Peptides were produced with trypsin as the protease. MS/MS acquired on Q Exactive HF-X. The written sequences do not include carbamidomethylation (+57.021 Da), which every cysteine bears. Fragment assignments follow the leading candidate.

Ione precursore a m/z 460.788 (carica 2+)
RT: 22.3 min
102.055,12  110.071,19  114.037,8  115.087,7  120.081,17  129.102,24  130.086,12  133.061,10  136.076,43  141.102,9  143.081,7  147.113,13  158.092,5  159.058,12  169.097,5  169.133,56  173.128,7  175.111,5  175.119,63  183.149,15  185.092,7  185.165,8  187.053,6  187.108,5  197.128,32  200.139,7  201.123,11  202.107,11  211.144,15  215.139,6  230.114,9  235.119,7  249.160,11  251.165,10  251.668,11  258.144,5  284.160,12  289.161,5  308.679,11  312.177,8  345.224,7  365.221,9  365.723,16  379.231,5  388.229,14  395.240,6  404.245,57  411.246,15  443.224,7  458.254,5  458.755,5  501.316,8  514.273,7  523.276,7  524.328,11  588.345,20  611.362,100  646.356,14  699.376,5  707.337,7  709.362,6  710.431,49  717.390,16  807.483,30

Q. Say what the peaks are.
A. y_1 175.119; y_2 312.177; y_3 411.246; y_4 524.328; y_5 611.362; y_6 710.431; y_7 807.483; y_7^2 404.245; b_2 211.144; y_1-NH3 158.092; y_7-H2O^2 395.240; b_4-H2O 379.231; a_2 183.149; int(VS-H2O) 169.097; int(PV-CO) 169.133; int(SI-CO) 173.128; int(VS) 187.108; int(PV) 197.128; int(SI) 201.123; int(PVS) 284.160; imm(H) 110.071

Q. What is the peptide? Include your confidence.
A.
1. IPVSIVHR (confidence 0.99)

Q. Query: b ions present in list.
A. b2.

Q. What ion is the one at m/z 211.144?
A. At m/z 211.144 the ion is b_2, which denotes the first 2 residues (IP), charge 1+.

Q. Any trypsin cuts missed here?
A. No.